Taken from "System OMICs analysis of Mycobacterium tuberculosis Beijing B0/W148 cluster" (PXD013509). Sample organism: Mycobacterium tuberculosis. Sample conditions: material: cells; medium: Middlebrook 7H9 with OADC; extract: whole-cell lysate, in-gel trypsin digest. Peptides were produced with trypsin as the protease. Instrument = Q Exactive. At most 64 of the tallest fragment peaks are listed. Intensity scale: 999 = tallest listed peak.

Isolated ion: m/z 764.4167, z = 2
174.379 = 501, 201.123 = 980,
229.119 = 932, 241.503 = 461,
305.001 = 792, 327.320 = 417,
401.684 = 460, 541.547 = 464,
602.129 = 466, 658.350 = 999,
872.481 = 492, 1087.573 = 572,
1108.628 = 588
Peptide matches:
1. EVIVTNTLPIGEDK (fairly confident)
Precursor mass error: -0.2 ppm; Matched intensity: 49%; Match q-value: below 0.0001; From protein: Ribose-phosphate pyrophosphokinase (prs, P9WKE3); Position in protein: 278-291; Species: Mycobacterium tuberculosis; Precursor neutral mass: 1526.819 Da; Stretches of unproven order: E1-V2, I3-V4, T5-N6, T7-L8, P9-K14
Fragment ions: 658.350 (y6+), 872.481 (y8+ +TL), 1087.573 (y10+ +TN), 229.119 (b2+ +EV), 201.123 (a2+)